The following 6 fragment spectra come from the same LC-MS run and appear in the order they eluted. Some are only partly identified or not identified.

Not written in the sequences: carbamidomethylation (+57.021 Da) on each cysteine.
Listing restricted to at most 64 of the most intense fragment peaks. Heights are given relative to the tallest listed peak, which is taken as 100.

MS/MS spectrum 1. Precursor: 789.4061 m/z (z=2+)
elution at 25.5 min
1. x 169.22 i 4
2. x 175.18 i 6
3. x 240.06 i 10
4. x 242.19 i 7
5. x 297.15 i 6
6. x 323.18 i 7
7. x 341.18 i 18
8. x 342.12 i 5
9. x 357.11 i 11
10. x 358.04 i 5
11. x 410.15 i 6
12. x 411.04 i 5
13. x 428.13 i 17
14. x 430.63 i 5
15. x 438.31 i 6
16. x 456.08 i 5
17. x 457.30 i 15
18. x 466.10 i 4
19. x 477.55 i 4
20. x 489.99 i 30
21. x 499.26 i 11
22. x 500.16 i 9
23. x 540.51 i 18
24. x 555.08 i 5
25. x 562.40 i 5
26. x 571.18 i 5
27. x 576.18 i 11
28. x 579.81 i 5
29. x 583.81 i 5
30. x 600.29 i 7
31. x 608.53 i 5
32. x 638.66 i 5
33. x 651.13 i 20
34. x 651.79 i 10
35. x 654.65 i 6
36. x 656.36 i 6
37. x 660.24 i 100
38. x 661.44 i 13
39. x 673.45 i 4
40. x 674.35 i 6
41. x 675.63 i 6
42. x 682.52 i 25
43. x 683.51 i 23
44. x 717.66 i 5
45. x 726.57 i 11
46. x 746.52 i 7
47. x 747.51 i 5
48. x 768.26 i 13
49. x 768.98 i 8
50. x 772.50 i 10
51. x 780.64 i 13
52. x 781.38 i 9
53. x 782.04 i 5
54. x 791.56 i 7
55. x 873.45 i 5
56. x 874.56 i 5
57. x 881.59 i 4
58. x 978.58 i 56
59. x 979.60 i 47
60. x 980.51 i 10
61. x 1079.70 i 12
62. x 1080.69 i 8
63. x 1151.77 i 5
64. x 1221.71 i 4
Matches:
1) (carb)-TDPAATPAQPKPNAR (0.85)
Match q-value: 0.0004; Order not fixed by the main ion series: P10-K11, P12-A14
Explained peaks:
1. x 169.22 i 4 ann n/a
2. x 175.18 i 6 ann y1
3. x 240.06 i 10 ann n/a
4. x 242.19 i 7 ann b2-H2O
5. x 297.15 i 6 ann n/a
6. x 323.18 i 7 ann n/a
7. x 341.18 i 18 ann n/a
8. x 342.12 i 5 ann n/a
9. x 357.11 i 11 ann b3
10. x 358.04 i 5 ann n/a
11. x 410.15 i 6 ann b4-H2O
12. x 411.04 i 5 ann n/a
13. x 428.13 i 17 ann b4
14. x 430.63 i 5 ann n/a
15. x 438.31 i 6 ann n/a
16. x 456.08 i 5 ann n/a
17. x 457.30 i 15 ann y4
18. x 466.10 i 4 ann n/a
19. x 477.55 i 4 ann n/a
20. x 489.99 i 30 ann y9(2+)
21. x 499.26 i 11 ann b5
22. x 500.16 i 9 ann n/a
23. x 540.51 i 18 ann y10(2+)
24. x 555.08 i 5 ann n/a
25. x 562.40 i 5 ann n/a
26. x 571.18 i 5 ann n/a
27. x 576.18 i 11 ann y11(2+)
28. x 579.81 i 5 ann n/a
29. x 583.81 i 5 ann n/a
30. x 600.29 i 7 ann b6
31. x 608.53 i 5 ann n/a
32. x 638.66 i 5 ann n/a
33. x 651.13 i 20 ann y13-H2O(2+)
34. x 651.79 i 10 ann n/a
35. x 654.65 i 6 ann n/a
36. x 656.36 i 6 ann n/a
37. x 660.24 i 100 ann y13(2+)
38. x 661.44 i 13 ann n/a
39. x 673.45 i 4 ann n/a
40. x 674.35 i 6 ann n/a
41. x 675.63 i 6 ann n/a
42. x 682.52 i 25 ann y6
43. x 683.51 i 23 ann n/a
44. x 717.66 i 5 ann y14(2+)
45. x 726.57 i 11 ann n/a
46. x 746.52 i 7 ann n/a
47. x 747.51 i 5 ann n/a
48. x 768.26 i 13 ann b8
49. x 768.98 i 8 ann n/a
50. x 772.50 i 10 ann n/a
51. x 780.64 i 13 ann precursor-H2O(2+)
52. x 781.38 i 9 ann precursor-NH3(2+)
53. x 782.04 i 5 ann n/a
54. x 791.56 i 7 ann n/a
55. x 873.45 i 5 ann n/a
56. x 874.56 i 5 ann n/a
57. x 881.59 i 4 ann y8
58. x 978.58 i 56 ann y9
59. x 979.60 i 47 ann n/a
60. x 980.51 i 10 ann n/a
61. x 1079.70 i 12 ann y10
62. x 1080.69 i 8 ann y10 M+1
63. x 1151.77 i 5 ann n/a
64. x 1221.71 i 4 ann y12

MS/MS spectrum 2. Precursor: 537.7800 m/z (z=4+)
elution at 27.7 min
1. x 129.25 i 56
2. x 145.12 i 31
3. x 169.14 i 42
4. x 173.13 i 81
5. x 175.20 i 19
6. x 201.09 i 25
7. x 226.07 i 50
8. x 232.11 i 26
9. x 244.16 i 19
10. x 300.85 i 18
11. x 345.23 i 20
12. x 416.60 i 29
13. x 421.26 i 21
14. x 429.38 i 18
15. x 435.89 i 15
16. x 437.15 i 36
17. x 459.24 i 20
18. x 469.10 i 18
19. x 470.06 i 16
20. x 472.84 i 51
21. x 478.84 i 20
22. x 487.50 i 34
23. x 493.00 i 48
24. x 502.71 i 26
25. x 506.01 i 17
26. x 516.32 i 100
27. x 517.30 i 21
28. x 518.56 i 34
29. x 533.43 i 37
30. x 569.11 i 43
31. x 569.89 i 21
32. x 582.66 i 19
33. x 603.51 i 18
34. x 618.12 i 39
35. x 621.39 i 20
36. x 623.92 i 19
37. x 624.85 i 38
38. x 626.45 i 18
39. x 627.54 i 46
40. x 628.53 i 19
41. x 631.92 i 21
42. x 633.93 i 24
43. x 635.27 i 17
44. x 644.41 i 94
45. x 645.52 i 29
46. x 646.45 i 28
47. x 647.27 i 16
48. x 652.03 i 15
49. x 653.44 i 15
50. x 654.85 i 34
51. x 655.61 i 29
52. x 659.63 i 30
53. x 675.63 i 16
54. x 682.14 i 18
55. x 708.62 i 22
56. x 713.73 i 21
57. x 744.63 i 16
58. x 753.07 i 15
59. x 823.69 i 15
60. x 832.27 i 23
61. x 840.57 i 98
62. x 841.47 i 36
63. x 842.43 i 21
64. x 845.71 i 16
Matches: none found

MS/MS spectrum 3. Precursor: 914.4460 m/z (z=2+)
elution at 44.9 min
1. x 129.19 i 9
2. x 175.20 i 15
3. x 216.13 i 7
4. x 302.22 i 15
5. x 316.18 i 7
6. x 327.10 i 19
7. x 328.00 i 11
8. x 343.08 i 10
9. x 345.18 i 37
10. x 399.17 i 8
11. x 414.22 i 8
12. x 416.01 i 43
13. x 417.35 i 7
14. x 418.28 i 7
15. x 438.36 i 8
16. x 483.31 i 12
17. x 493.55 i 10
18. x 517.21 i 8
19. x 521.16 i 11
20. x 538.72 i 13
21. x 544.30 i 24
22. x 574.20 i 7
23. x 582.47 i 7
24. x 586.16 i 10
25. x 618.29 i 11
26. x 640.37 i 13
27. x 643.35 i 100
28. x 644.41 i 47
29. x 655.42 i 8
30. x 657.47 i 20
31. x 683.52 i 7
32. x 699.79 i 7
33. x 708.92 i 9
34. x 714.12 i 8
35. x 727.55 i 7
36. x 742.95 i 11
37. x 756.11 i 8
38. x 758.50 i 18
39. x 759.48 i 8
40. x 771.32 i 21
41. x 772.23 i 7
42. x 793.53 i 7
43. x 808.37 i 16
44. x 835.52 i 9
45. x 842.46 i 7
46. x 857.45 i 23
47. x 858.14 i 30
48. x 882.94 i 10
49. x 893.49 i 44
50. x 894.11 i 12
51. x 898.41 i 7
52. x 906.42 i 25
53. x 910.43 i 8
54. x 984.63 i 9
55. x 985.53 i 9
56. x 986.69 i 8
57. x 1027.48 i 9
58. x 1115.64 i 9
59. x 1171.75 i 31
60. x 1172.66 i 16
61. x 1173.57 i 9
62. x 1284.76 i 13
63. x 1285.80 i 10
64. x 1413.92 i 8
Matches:
1) (carb)-ATEAQLGEGAVDPDQKR (0.90)
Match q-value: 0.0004; Order not fixed by the main ion series: A1-T2, G7-E8, G9-A10, P13-K16
Explained peaks:
1. x 129.19 i 9 ann n/a
2. x 175.20 i 15 ann y1
3. x 216.13 i 7 ann b2
4. x 302.22 i 15 ann n/a
5. x 316.18 i 7 ann n/a
6. x 327.10 i 19 ann b3-H2O
7. x 328.00 i 11 ann n/a
8. x 343.08 i 10 ann n/a
9. x 345.18 i 37 ann b3
10. x 399.17 i 8 ann b4-NH3
11. x 414.22 i 8 ann y3-NH3
12. x 416.01 i 43 ann b4
13. x 417.35 i 7 ann n/a
14. x 418.28 i 7 ann n/a
15. x 438.36 i 8 ann n/a
16. x 483.31 i 12 ann n/a
17. x 493.55 i 10 ann y9(2+)
18. x 517.21 i 8 ann n/a
19. x 521.16 i 11 ann n/a
20. x 538.72 i 13 ann n/a
21. x 544.30 i 24 ann b5
22. x 574.20 i 7 ann n/a
23. x 582.47 i 7 ann n/a
24. x 586.16 i 10 ann n/a
25. x 618.29 i 11 ann n/a
26. x 640.37 i 13 ann b6-NH3
27. x 643.35 i 100 ann y5
28. x 644.41 i 47 ann y5 M+1
29. x 655.42 i 8 ann n/a
30. x 657.47 i 20 ann b6
31. x 683.52 i 7 ann n/a
32. x 699.79 i 7 ann n/a
33. x 708.92 i 9 ann n/a
34. x 714.12 i 8 ann n/a
35. x 727.55 i 7 ann n/a
36. x 742.95 i 11 ann n/a
37. x 756.11 i 8 ann n/a
38. x 758.50 i 18 ann y6
39. x 759.48 i 8 ann y6 M+1
40. x 771.32 i 21 ann n/a
41. x 772.23 i 7 ann n/a
42. x 793.53 i 7 ann n/a
43. x 808.37 i 16 ann n/a
44. x 835.52 i 9 ann n/a
45. x 842.46 i 7 ann n/a
46. x 857.45 i 23 ann y7
47. x 858.14 i 30 ann n/a
48. x 882.94 i 10 ann n/a
49. x 893.49 i 44 ann n/a
50. x 894.11 i 12 ann n/a
51. x 898.41 i 7 ann n/a
52. x 906.42 i 25 ann n/a
53. x 910.43 i 8 ann n/a
54. x 984.63 i 9 ann n/a
55. x 985.53 i 9 ann n/a
56. x 986.69 i 8 ann n/a
57. x 1027.48 i 9 ann n/a
58. x 1115.64 i 9 ann n/a
59. x 1171.75 i 31 ann y11
60. x 1172.66 i 16 ann y11 M+1
61. x 1173.57 i 9 ann n/a
62. x 1284.76 i 13 ann y12
63. x 1285.80 i 10 ann y12 M+1
64. x 1413.92 i 8 ann n/a

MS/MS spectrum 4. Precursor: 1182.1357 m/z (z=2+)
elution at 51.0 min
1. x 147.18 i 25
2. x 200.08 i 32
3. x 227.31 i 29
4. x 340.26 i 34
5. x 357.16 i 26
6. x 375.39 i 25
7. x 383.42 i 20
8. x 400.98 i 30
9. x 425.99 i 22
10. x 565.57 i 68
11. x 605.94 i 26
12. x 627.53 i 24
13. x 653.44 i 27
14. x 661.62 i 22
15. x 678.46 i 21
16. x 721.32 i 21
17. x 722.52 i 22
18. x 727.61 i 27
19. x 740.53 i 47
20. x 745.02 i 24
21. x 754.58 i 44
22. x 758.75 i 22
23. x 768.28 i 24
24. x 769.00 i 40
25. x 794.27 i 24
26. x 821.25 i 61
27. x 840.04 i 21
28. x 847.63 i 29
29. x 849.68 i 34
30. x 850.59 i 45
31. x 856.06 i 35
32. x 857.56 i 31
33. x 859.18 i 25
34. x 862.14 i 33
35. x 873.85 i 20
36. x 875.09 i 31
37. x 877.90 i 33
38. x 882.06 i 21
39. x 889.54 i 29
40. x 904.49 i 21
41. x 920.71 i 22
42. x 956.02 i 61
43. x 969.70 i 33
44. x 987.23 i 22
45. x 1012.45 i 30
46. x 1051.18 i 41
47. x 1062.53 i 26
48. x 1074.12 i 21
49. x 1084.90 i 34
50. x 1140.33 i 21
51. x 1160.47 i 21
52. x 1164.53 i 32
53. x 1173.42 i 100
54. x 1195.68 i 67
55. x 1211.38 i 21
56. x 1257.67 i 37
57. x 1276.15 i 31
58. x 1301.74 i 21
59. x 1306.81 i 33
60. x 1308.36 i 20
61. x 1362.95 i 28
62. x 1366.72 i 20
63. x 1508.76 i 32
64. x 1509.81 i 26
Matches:
1) IIIISSIN(deam)GQKGQAGQTNYSAAK (0.85)
2) IIIISSINGQ(deam)KGQAGQTNYSAAK (0.10)
The doubt is over which residue is modified.
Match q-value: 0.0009; Order not fixed by the main ion series: G9-K11, G12-T17, N18-A22
Explained peaks for the leading candidate:
1. x 147.18 i 25 ann y1
2. x 200.08 i 32 ann y2-H2O
3. x 227.31 i 29 ann b2
4. x 340.26 i 34 ann b3
5. x 357.16 i 26 ann n/a
6. x 375.39 i 25 ann n/a
7. x 383.42 i 20 ann n/a
8. x 400.98 i 30 ann n/a
9. x 425.99 i 22 ann n/a
10. x 565.57 i 68 ann n/a
11. x 605.94 i 26 ann n/a
12. x 627.53 i 24 ann b6
13. x 653.44 i 27 ann y6
14. x 661.62 i 22 ann n/a
15. x 678.46 i 21 ann n/a
16. x 721.32 i 21 ann n/a
17. x 722.52 i 22 ann b7-H2O
18. x 727.61 i 27 ann n/a
19. x 740.53 i 47 ann b7
20. x 745.02 i 24 ann n/a
21. x 754.58 i 44 ann n/a
22. x 758.75 i 22 ann n/a
23. x 768.28 i 24 ann n/a
24. x 769.00 i 40 ann n/a
25. x 794.27 i 24 ann n/a
26. x 821.25 i 61 ann n/a
27. x 840.04 i 21 ann n/a
28. x 847.63 i 29 ann n/a
29. x 849.68 i 34 ann n/a
30. x 850.59 i 45 ann n/a
31. x 856.06 i 35 ann b17(2+)
32. x 857.56 i 31 ann n/a
33. x 859.18 i 25 ann n/a
34. x 862.14 i 33 ann n/a
35. x 873.85 i 20 ann n/a
36. x 875.09 i 31 ann n/a
37. x 877.90 i 33 ann n/a
38. x 882.06 i 21 ann n/a
39. x 889.54 i 29 ann n/a
40. x 904.49 i 21 ann n/a
41. x 920.71 i 22 ann n/a
42. x 956.02 i 61 ann y19(2+)
43. x 969.70 i 33 ann n/a
44. x 987.23 i 22 ann n/a
45. x 1012.45 i 30 ann y20(2+)
46. x 1051.18 i 41 ann n/a
47. x 1062.53 i 26 ann n/a
48. x 1074.12 i 21 ann n/a
49. x 1084.90 i 34 ann n/a
50. x 1140.33 i 21 ann n/a
51. x 1160.47 i 21 ann n/a
52. x 1164.53 i 32 ann n/a
53. x 1173.42 i 100 ann precursor-H2O(2+)
54. x 1195.68 i 67 ann y12
55. x 1211.38 i 21 ann n/a
56. x 1257.67 i 37 ann n/a
57. x 1276.15 i 31 ann n/a
58. x 1301.74 i 21 ann n/a
59. x 1306.81 i 33 ann n/a
60. x 1308.36 i 20 ann n/a
61. x 1362.95 i 28 ann n/a
62. x 1366.72 i 20 ann n/a
63. x 1508.76 i 32 ann y15
64. x 1509.81 i 26 ann y15 M+1

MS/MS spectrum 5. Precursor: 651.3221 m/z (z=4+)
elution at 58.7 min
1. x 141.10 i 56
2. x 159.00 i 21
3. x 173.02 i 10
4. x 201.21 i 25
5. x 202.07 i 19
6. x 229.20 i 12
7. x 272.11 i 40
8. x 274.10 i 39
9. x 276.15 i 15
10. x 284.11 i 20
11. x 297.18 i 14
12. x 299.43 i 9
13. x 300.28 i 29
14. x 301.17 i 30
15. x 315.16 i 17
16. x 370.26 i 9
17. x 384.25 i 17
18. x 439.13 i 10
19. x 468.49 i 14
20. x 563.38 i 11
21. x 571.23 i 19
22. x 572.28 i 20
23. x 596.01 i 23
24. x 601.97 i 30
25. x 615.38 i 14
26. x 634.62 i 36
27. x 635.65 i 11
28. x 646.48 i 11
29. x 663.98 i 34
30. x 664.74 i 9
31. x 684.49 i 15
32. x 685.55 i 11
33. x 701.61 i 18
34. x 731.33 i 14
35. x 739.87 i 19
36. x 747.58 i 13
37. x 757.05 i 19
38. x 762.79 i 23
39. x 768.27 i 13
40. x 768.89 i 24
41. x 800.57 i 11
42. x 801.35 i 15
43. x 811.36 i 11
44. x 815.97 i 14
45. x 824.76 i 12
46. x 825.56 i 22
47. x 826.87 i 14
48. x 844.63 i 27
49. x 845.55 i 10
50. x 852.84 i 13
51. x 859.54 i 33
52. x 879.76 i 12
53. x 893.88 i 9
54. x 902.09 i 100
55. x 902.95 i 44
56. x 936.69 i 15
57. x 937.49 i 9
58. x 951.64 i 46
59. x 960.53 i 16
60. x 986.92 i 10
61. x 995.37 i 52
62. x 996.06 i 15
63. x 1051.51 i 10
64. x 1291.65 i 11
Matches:
1) IWNSLSVN(deam)GHSDQVQHDLPAEVR (0.90)
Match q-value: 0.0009; Order not fixed by the main ion series: I1-W2, N3-S4, S11-D12, Q13-D17, P19-E21, V22-R23
Explained peaks:
1. x 141.10 i 56 ann n/a
2. x 159.00 i 21 ann Imm-W
3. x 173.02 i 10 ann n/a
4. x 201.21 i 25 ann n/a
5. x 202.07 i 19 ann n/a
6. x 229.20 i 12 ann n/a
7. x 272.11 i 40 ann a2
8. x 274.10 i 39 ann y2
9. x 276.15 i 15 ann n/a
10. x 284.11 i 20 ann n/a
11. x 297.18 i 14 ann n/a
12. x 299.43 i 9 ann n/a
13. x 300.28 i 29 ann b2
14. x 301.17 i 30 ann n/a
15. x 315.16 i 17 ann n/a
16. x 370.26 i 9 ann n/a
17. x 384.25 i 17 ann n/a
18. x 439.13 i 10 ann n/a
19. x 468.49 i 14 ann n/a
20. x 563.38 i 11 ann y15(3+)
21. x 571.23 i 19 ann y5
22. x 572.28 i 20 ann n/a
23. x 596.01 i 23 ann n/a
24. x 601.97 i 30 ann n/a
25. x 615.38 i 14 ann n/a
26. x 634.62 i 36 ann y17(3+)
27. x 635.65 i 11 ann n/a
28. x 646.48 i 11 ann y11(2+)
29. x 663.98 i 34 ann y18(3+)
30. x 664.74 i 9 ann n/a
31. x 684.49 i 15 ann y6
32. x 685.55 i 11 ann n/a
33. x 701.61 i 18 ann n/a
34. x 731.33 i 14 ann n/a
35. x 739.87 i 19 ann n/a
36. x 747.58 i 13 ann y13(2+)
37. x 757.05 i 19 ann n/a
38. x 762.79 i 23 ann n/a
39. x 768.27 i 13 ann n/a
40. x 768.89 i 24 ann n/a
41. x 800.57 i 11 ann n/a
42. x 801.35 i 15 ann n/a
43. x 811.36 i 11 ann n/a
44. x 815.97 i 14 ann y14(2+)
45. x 824.76 i 12 ann n/a
46. x 825.56 i 22 ann n/a
47. x 826.87 i 14 ann n/a
48. x 844.63 i 27 ann y15(2+)
49. x 845.55 i 10 ann n/a
50. x 852.84 i 13 ann n/a
51. x 859.54 i 33 ann n/a
52. x 879.76 i 12 ann n/a
53. x 893.88 i 9 ann n/a
54. x 902.09 i 100 ann y16(2+)
55. x 902.95 i 44 ann n/a
56. x 936.69 i 15 ann n/a
57. x 937.49 i 9 ann n/a
58. x 951.64 i 46 ann y17(2+)
59. x 960.53 i 16 ann n/a
60. x 986.92 i 10 ann n/a
61. x 995.37 i 52 ann y18(2+)
62. x 996.06 i 15 ann n/a
63. x 1051.51 i 10 ann y19(2+)
64. x 1291.65 i 11 ann y11

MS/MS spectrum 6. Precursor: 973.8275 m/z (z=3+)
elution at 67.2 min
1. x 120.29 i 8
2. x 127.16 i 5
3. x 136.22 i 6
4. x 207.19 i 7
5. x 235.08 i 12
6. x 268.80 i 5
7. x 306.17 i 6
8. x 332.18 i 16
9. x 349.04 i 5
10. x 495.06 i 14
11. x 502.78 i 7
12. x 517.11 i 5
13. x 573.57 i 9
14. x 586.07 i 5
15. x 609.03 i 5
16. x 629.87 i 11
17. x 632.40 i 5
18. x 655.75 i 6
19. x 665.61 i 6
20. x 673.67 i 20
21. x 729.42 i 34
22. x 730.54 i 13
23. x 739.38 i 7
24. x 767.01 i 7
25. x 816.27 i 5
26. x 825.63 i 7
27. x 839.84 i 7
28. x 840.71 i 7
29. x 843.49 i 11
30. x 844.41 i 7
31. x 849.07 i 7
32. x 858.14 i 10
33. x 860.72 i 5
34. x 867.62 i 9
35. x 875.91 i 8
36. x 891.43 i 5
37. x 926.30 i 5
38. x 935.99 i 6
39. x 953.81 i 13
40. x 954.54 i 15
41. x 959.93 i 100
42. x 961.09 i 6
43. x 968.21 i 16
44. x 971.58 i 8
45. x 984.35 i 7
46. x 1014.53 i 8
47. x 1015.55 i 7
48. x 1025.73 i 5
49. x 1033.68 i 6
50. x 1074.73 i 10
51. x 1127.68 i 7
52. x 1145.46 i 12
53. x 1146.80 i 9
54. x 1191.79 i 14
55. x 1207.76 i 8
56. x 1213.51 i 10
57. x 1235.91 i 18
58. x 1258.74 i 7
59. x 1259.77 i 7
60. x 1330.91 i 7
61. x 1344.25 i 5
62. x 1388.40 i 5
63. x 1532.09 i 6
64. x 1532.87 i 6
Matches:
1) AYATGPDKDLLLASDFNIK(carb)NPHYGQK (0.70)
Explained peaks:
1. x 120.29 i 8 ann n/a
2. x 127.16 i 5 ann n/a
3. x 136.22 i 6 ann Imm-Y
4. x 207.19 i 7 ann a2
5. x 235.08 i 12 ann b2
6. x 268.80 i 5 ann n/a
7. x 306.17 i 6 ann b3
8. x 332.18 i 16 ann y3
9. x 349.04 i 5 ann n/a
10. x 495.06 i 14 ann y4
11. x 502.78 i 7 ann n/a
12. x 517.11 i 5 ann n/a
13. x 573.57 i 9 ann b11(2+)
14. x 586.07 i 5 ann n/a
15. x 609.03 i 5 ann n/a
16. x 629.87 i 11 ann b12(2+)
17. x 632.40 i 5 ann y5
18. x 655.75 i 6 ann n/a
19. x 665.61 i 6 ann b13(2+)
20. x 673.67 i 20 ann n/a
21. x 729.42 i 34 ann y6
22. x 730.54 i 13 ann y6 M+1
23. x 739.38 i 7 ann n/a
24. x 767.01 i 7 ann n/a
25. x 816.27 i 5 ann n/a
26. x 825.63 i 7 ann n/a
27. x 839.84 i 7 ann b16(2+)
28. x 840.71 i 7 ann n/a
29. x 843.49 i 11 ann y7
30. x 844.41 i 7 ann y7 M+1
31. x 849.07 i 7 ann n/a
32. x 858.14 i 10 ann n/a
33. x 860.72 i 5 ann n/a
34. x 867.62 i 9 ann n/a
35. x 875.91 i 8 ann n/a
36. x 891.43 i 5 ann a9
37. x 926.30 i 5 ann n/a
38. x 935.99 i 6 ann n/a
39. x 953.81 i 13 ann b18(2+)
40. x 954.54 i 15 ann n/a
41. x 959.93 i 100 ann n/a
42. x 961.09 i 6 ann n/a
43. x 968.21 i 16 ann precursor-H2O(3+)
44. x 971.58 i 8 ann n/a
45. x 984.35 i 7 ann n/a
46. x 1014.53 i 8 ann n/a
47. x 1015.55 i 7 ann n/a
48. x 1025.73 i 5 ann n/a
49. x 1033.68 i 6 ann n/a
50. x 1074.73 i 10 ann n/a
51. x 1127.68 i 7 ann n/a
52. x 1145.46 i 12 ann b11
53. x 1146.80 i 9 ann n/a
54. x 1191.79 i 14 ann n/a
55. x 1207.76 i 8 ann n/a
56. x 1213.51 i 10 ann b22(2+)
57. x 1235.91 i 18 ann n/a
58. x 1258.74 i 7 ann b12
59. x 1259.77 i 7 ann n/a
60. x 1330.91 i 7 ann n/a
61. x 1344.25 i 5 ann n/a
62. x 1388.40 i 5 ann n/a
63. x 1532.09 i 6 ann n/a
64. x 1532.87 i 6 ann n/a

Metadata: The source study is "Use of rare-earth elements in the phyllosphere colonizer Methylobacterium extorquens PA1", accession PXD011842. The sample derives from Methylorubrum extorquens PA1. The study examines how rare-earth elements such as La3+ regulate methanol dehydrogenases and other proteins in the phyllosphere bacterium Methylobacterium extorquens PA1. Proteomes of bacteria recovered from Arabidopsis thaliana leaves (in planta) were compared with those of bacteria grown on plates, and La3+-regulated proteins were identified in defined media. Cells lysed in 8 M urea by sonication, reduced with TCEP, alkylated with iodoacetamide, trypsin-digested, C18-desalted; nanoLC on a 50 cm EASY-Spray C18 column, Orbitrap Fusion DDA top-speed with HCD and ion-trap MS2. Recorded for this sample: strain: PA1; material: bacterial cells. enzyme=trypsin. Acquisition details: instrument Orbitrap Fusion, fragmentation HCD. Fragment tolerance: 0.5 m/z.